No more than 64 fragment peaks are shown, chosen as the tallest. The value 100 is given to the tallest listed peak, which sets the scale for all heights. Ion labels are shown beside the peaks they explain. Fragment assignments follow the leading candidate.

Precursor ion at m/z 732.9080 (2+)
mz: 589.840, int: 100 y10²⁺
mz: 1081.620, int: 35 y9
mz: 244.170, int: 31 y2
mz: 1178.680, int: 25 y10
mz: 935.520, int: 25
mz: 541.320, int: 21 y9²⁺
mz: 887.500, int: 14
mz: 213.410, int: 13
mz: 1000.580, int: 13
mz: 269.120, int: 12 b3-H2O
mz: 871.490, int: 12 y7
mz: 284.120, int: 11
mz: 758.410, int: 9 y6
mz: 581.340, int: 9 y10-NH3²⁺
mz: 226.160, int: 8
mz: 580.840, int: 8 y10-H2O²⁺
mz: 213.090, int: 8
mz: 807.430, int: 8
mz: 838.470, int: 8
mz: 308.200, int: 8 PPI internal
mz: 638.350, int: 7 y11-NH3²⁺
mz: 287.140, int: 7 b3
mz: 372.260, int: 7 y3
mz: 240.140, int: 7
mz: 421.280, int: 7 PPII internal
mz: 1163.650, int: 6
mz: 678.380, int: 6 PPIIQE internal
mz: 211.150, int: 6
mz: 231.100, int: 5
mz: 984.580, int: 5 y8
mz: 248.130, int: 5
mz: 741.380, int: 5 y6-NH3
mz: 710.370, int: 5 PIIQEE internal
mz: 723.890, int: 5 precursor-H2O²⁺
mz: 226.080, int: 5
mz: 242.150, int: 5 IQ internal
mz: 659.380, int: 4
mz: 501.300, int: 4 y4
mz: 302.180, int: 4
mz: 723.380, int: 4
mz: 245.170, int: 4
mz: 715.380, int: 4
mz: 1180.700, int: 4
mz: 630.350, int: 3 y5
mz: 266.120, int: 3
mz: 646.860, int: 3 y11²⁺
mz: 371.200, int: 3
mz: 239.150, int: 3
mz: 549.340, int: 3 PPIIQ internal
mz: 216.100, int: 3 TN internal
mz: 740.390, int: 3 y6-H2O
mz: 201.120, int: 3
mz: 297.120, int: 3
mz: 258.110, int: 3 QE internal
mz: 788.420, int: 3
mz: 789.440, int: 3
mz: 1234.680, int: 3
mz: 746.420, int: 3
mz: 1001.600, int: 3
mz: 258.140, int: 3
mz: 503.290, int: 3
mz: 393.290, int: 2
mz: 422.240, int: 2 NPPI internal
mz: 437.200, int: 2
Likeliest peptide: ATNPPIIQEEKPK (very high, 99%)
Mods: none | Formula: C65H109N17O21 | Protein match: Protein disulfide-isomerase A3 (Pdia3, P11598) | Protein positions: 484-496 | Observed mass: 1463.801 Da | Residues the ladder does not order: A1-T2, P12-K13

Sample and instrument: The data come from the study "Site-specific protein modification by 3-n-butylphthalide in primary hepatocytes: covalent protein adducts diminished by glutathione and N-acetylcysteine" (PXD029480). The sample derives from Rattus norvegicus. The protease used was trypsin. Instrument: Q Exactive HF-X.